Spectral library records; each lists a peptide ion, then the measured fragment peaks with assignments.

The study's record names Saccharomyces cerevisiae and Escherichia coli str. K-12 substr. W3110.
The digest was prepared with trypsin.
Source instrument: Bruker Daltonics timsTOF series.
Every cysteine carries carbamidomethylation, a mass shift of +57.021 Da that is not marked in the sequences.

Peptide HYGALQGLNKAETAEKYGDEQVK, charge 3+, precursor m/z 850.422
(273.136,121) = a2
(302.122,123)
(361.186,101)
(370.170,90)
(374.247,108)
(386.134,92)
(428.222,100)
(429.189,119) = b4
(445.201,88)
(467.195,113)
(483.750,82) = y8 2+
(499.225,106)
(524.779,89)
(528.251,135)
(546.245,83)
(548.265,87) = y9 2+
(577.317,89) = b11 2+
(577.809,248)
(601.237,102)
(614.271,91)
(627.669,116)
(641.826,97) = b12 2+
(655.237,112)
(656.227,100)
(659.350,115)
(675.214,83)
(677.336,142)
(689.831,85) = y12-H2O 2+
(694.725,87)
(714.782,82)
(725.337,193) = y13-H2O 2+
(732.331,82)
(742.378,169)
(745.360,119)
(756.864,160)
(760.387,129)
(760.407,123)
(761.359,93)
(768.980,131)
(769.022,171)
(778.332,82)
(778.394,109)
(780.865,109)
(783.761,82)
(785.796,89)
(788.331,84)
(788.872,176)
(791.875,261)
(798.376,170)
(798.912,134)
(802.051,133)
(802.316,130)
(802.721,84)
(804.738,291) = y22 3+
(812.438,107) = a8
(818.345,95)
(818.834,103)
(818.894,109)
(819.446,83)
(820.289,101)
(826.827,278)
(828.418,146)
(829.341,237)
(837.387,516)
(839.422,240)
(840.417,300) = b8
(841.879,504)
(843.353,100)
(844.417,453) = parent-H2O 3+
(848.623,103)
(927.449,92)
(934.326,83)
(938.970,109)
(940.473,138) = y17 2+
(944.477,964)
(1023.986,223) = b19 2+
(1037.483,181)
(1043.530,198)
(1082.572,111) = b10
(1125.064,275) = y21 2+
(1125.578,738)
(1215.565,89)
(1423.566,256)
(1544.674,291)
(1569.708,213)
(1584.762,370)
(1603.723,178)
(1682.814,289)
(1698.910,471)
(1702.721,219)
(1702.780,999)
(1931.950,242) = b18
(2007.974,249) = y18
(2121.035,211) = y19
(2374.150,307)
(2403.138,232) = b22
(2412.189,351) = y22
(2413.221,210)
(2531.246,874)
(2549.547,392)
Estimated probability: 0.99

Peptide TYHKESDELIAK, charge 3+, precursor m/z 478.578
(237.127,343) = a2
(237.137,155)
(245.076,112)
(273.134,156)
(284.104,165)
(285.111,228)
(301.125,266)
(301.137,161)
(323.669,132)
(324.120,128)
(331.237,250) = y3
(333.668,134)
(334.230,154)
(341.640,151)
(371.667,185)
(376.672,159)
(378.180,118)
(379.687,119)
(384.176,316)
(390.674,138)
(395.208,286)
(396.183,545)
(402.180,277) = b3
(404.181,244)
(406.687,118)
(413.179,179)
(419.201,151)
(420.201,210)
(429.236,136)
(433.184,123)
(438.898,161)
(444.316,445) = y4
(445.192,266) = internal SDEL
(454.240,175)
(460.204,366) = internal KESD
(461.151,307) = internal ESDE
(462.212,204)
(473.201,122)
(474.208,148)
(490.217,119)
(494.812,115)
(510.212,200)
(515.235,154)
(525.286,122)
(529.248,324)
(530.277,390) = b4
(538.255,205)
(552.257,195) = b9 2+
(556.222,403)
(561.255,329)
(571.235,251)
(573.290,156)
(573.357,217) = y5
(574.235,468)
(576.305,165) = y10-H2O 2+
(579.243,355)
(590.249,200)
(597.259,725)
(629.318,113)
(641.311,533) = b5-H2O
(645.277,174)
(659.311,146) = b5
(667.307,166)
(674.329,221)
(685.339,131)
(699.314,123)
(702.327,501)
(707.281,145)
(708.309,409)
(717.259,131)
(726.303,782)
(744.333,115)
(775.421,188) = y7
(787.408,290)
(793.409,154)
(794.374,210)
(797.411,398)
(811.399,567)
(812.417,208)
(821.370,344)
(839.384,999)
(843.364,867) = b7-H2O
(846.366,178)
(860.380,659)
(861.370,220) = b7
(871.348,131)
(903.458,678)
(919.404,369)
(924.485,128)
(952.480,247)
(962.425,192) = a8
(962.436,468)
(972.394,326) = b8-H2O
(974.445,129)
(990.416,936) = b8
(1002.445,119)
(1032.548,194) = y9
(1103.509,146) = b9
(1104.491,287)
(1170.617,291)
Estimated probability: 0.99

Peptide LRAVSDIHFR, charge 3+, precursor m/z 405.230
(213.093,69)
(225.173,140)
(230.626,181)
(234.125,44)
(236.142,47)
(245.139,77)
(245.169,66)
(246.039,70)
(253.164,264) = b2-NH3
(253.171,264)
(256.170,87)
(257.139,121)
(262.114,53)
(270.191,235) = b2
(272.172,54)
(282.194,43)
(284.120,45)
(299.217,242)
(303.215,39)
(305.172,49)
(306.168,107)
(310.185,50)
(312.207,68)
(313.239,137) = a3
(322.187,425) = y2
(324.201,340) = b3-NH3
(328.697,45)
(330.204,98)
(331.214,62)
(336.192,68)
(338.203,70)
(340.255,50)
(341.130,68)
(341.229,126) = b3
(341.242,51)
(342.228,114)
(343.100,117)
(344.689,115)
(361.687,52)
(362.145,59)
(367.209,50)
(369.178,87)
(371.221,50)
(399.227,130) = parent-H2O 3+
(400.258,78)
(407.185,159)
(408.201,64)
(412.303,387) = a4
(414.310,39)
(418.176,51)
(423.269,114) = b4-NH3
(440.299,413) = b4
(442.220,162) = y3-NH3
(450.248,61)
(457.324,65)
(458.240,85)
(458.308,58)
(459.211,53)
(459.246,402) = y3
(470.285,52)
(474.289,95)
(482.217,56)
(493.265,40)
(499.136,59)
(499.338,386) = a5
(509.324,38) = b5-H2O
(511.347,38)
(512.249,160)
(512.333,68)
(526.357,55)
(527.332,40) = b5
(531.320,40)
(537.309,104)
(540.321,55)
(545.346,47)
(550.222,69)
(552.369,96)
(554.364,49)
(556.327,44)
(566.362,55)
(570.371,582)
(572.335,174) = y4
(581.352,41)
(591.336,86)
(612.350,60)
(614.355,45)
(624.352,41) = b6-H2O
(625.339,204) = b6-NH3
(642.329,120)
(642.360,999) = b6
(643.392,49)
(651.394,40)
(659.383,48)
(687.350,97) = y5
(690.289,41)
(698.390,61)
(729.539,47)
(759.365,41)
(774.403,77) = y6
(926.487,39) = y8-H2O
Estimated probability: 0.99